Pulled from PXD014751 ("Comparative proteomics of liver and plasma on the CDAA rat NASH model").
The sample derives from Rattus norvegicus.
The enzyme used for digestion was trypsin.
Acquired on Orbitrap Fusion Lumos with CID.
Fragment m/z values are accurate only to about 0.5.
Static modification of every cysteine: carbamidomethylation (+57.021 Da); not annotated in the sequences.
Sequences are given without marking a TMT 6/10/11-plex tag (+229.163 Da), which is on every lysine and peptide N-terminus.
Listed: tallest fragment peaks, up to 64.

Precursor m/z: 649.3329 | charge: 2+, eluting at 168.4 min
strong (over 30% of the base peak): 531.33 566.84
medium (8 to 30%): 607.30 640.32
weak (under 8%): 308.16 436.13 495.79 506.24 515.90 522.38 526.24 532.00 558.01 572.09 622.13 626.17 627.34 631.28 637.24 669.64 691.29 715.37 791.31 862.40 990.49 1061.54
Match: EFTPSAQAAF
Confidence: secure, 99%
Modified residues: only the fixed ones
Monoisotopic mass: 1296.6553 Da
Matched intensity: 20%
Cleavages seen: 5 of 9
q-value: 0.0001
Measured neutral mass: 1296.651 Da
Specificity: one end was not made by the enzyme
Residues whose order the peaks leave open: E1-F2, P4-A6, A9-F10
Annotated peaks: 308.16 = y3; 691.29 = y7; 506.24 = b2; 607.30 = b3; 862.40 = b6; 990.49 = b7; 1061.54 = b8; 640.32 = parent-18^2+